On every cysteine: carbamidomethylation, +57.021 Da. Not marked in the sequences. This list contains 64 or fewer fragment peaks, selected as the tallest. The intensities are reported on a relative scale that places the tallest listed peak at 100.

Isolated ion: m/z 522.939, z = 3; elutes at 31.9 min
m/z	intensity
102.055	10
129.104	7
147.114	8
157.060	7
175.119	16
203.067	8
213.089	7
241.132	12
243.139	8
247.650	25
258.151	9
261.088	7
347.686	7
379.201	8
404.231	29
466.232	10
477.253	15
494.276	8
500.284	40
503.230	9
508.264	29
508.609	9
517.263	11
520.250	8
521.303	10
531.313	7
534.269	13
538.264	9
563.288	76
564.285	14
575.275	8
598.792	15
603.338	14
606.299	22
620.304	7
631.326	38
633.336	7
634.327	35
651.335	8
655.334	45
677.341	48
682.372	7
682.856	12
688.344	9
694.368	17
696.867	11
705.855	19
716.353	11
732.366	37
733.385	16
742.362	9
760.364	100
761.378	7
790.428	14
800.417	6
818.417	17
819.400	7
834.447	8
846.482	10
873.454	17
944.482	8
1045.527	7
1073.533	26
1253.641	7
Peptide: TRLEMEIAEYRR [high, 99%]
Modified residues: none | Calculated mass: 1565.7984 Da | Explained intensity: 54% | Bonds covered: 10 of 11
Explained peaks:
102.055	10	imm. E
129.104	7	unknown
147.114	8	unknown
157.060	7	unknown
175.119	16	y1+
203.067	8	unknown
213.089	7	unknown
241.132	12	b2-NH3+
243.139	8	unknown
247.650	25	y3++
258.151	9	unknown
261.088	7	unknown
347.686	7	y5++
379.201	8	unknown
404.231	29	y6++
466.232	10	unknown
477.253	15	y3-NH3+
494.276	8	unknown
500.284	40	b4+
503.230	9	unknown
508.264	29	unknown
508.609	9	unknown
517.263	11	prec-NH3+++
520.250	8	internal AEYR
521.303	10	unknown
531.313	7	unknown
534.269	13	y8++
538.264	9	unknown
563.288	76	unknown
564.285	14	unknown
575.275	8	unknown
598.792	15	y9++
603.338	14	unknown
606.299	22	y4-NH3+
620.304	7	unknown
631.326	38	b5+
633.336	7	unknown
634.327	35	unknown
651.335	8	unknown
655.334	45	y10++
677.341	48	y5-NH3+
682.372	7	unknown
682.856	12	unknown
688.344	9	b11-NH3++
694.368	17	y5+
696.867	11	unknown
705.855	19	unknown
716.353	11	unknown
732.366	37	unknown
733.385	16	y11++
742.362	9	b6-H2O+
760.364	100	b6+
761.378	7	unknown
790.428	14	y6-NH3+
800.417	6	unknown
818.417	17	unknown
819.400	7	unknown
834.447	8	unknown
846.482	10	unknown
873.454	17	b7+
944.482	8	b8+
1045.527	7	unknown
1073.533	26	b9+
1253.641	7	unknown

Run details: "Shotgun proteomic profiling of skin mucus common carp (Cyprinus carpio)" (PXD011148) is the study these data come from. The biological source of the sample is Cyprinus carpio. Conditions of this sample: material: skin mucus; treatment: Ichthyophthirius multifiliis exposure by cohabitation; time: 1 day post-exposure; group: exposed 1 day. The sample was digested using trypsin. Instrument = TripleTOF 5600.